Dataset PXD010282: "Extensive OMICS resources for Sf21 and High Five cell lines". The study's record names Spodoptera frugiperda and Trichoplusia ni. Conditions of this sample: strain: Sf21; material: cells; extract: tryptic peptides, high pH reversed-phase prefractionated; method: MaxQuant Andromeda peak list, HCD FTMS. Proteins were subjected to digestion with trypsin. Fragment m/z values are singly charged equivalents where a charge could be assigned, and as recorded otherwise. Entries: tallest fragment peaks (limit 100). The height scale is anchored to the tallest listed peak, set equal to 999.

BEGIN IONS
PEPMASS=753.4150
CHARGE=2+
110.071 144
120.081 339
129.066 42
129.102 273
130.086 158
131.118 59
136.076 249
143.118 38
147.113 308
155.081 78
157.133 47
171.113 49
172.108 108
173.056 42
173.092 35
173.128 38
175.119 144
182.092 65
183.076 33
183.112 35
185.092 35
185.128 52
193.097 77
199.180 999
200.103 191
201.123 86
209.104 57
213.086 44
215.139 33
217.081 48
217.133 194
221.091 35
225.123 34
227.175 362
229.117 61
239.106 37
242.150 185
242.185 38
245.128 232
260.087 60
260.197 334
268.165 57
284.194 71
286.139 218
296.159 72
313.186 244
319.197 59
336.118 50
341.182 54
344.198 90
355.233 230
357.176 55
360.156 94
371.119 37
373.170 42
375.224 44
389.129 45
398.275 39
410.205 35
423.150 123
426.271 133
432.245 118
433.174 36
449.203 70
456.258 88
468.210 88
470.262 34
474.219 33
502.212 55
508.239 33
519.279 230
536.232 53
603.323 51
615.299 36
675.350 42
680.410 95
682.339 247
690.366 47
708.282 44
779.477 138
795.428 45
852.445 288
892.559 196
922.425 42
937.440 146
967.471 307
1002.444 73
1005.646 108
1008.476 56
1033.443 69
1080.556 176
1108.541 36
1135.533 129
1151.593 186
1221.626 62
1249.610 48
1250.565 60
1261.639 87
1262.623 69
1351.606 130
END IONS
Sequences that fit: {"ILQAIDGLYSGDIK": "very high"}
Formula: C68H112N16O22 | Calculated monoisotopic mass: 1504.8137 Da | Precursor error: +1.2 ppm | Explained intensity: 59% | Source protein: DNAation factor subunit beta (LOC118281778, A0A2H1VMR1) | Species: Spodoptera frugiperda | Measured neutral mass: 1504.815 Da | Order not shown by the fragments: none
Peaks accounted for: y1-H2O+ (129.102), y1-NH3+ (130.086), imm Y (136.076), internal-GL-CO (143.118), y1+ (147.113), internal-AI-CO (157.133), internal-GL (171.113), internal-QA-CO (172.108), internal-DG (173.056), internal-AI (185.128), a2+ (199.180), internal-QA (200.103), internal-ID-CO (201.123), b2+ (227.175), internal-ID (229.117), internal-LQ (242.150), y2-H2O+ (242.185), internal-SGD (260.087), y2+ (260.197), internal-IDG (286.139), internal-LQA (313.186), b3+ (355.233), internal-AIDG (357.176), internal-SGDI (373.170), y3+ (375.224), a4+ (398.275), internal-YSGD (423.150), b4+ (426.271), y4+ (432.245), internal-DGLY (449.203), y5+ (519.279), y6+ (682.339), y7+ (795.428), y8+ (852.445), y9+ (967.471), y10+ (1080.556), y11+ (1151.593), y12-H2O+ (1261.639), y12-NH3+ (1262.623)